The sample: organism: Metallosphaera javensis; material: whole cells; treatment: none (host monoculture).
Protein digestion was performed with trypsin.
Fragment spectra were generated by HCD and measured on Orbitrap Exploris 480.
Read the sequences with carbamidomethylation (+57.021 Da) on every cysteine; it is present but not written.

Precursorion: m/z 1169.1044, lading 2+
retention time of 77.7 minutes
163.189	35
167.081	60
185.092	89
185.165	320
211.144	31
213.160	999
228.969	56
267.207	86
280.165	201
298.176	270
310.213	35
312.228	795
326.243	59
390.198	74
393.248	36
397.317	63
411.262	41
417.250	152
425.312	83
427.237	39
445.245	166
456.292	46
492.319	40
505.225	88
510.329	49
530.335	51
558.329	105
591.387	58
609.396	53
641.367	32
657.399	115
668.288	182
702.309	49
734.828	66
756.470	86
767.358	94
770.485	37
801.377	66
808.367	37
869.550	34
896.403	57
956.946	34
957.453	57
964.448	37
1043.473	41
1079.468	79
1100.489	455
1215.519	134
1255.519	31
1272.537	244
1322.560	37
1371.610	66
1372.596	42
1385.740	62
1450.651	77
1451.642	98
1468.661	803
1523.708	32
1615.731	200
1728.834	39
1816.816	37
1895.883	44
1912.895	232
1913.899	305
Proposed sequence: LVVLPSLFPVGN[Deamidated]GFEVYDNEK 0.99
Mods: deamidation on N12; Error: +0.1 ppm; Cleavages seen: 16 of 20; Neutral mass: 2336.194 Da; Residues the ladder does not order: L1-V2, P5-S6, N19-K21
Peak assignments:
167.08 → PS-H2O internal
185.09 → PS internal
185.17 → a2
211.14 → LP internal
213.16 → b2
280.17 → LPS-H2O internal
298.18 → LPS internal
310.21 → VLP internal
312.23 → b3
390.20 → y3
397.32 → a4
411.26 → LPSL internal
425.31 → b4
445.25 → PSLF internal
505.23 → y4
591.39 → b6-H2O
609.40 → b6
641.37 → PSLFPV internal
668.29 → y5
734.83 → y13²⁺
767.36 → y6
808.37 → y14²⁺
869.55 → b8
896.40 → y7
956.95 → y17²⁺
957.45 → y17²⁺ M+1
1043.47 → y8
1100.49 → y9
1215.52 → y10
1255.52 → y11-NH3
1272.54 → y11
1371.61 → y12
1450.65 → y13-H2O
1451.64 → y13-NH3
1468.66 → y13
1615.73 → y14
1895.88 → y17-NH3
1912.90 → y17
1913.90 → y17 M+1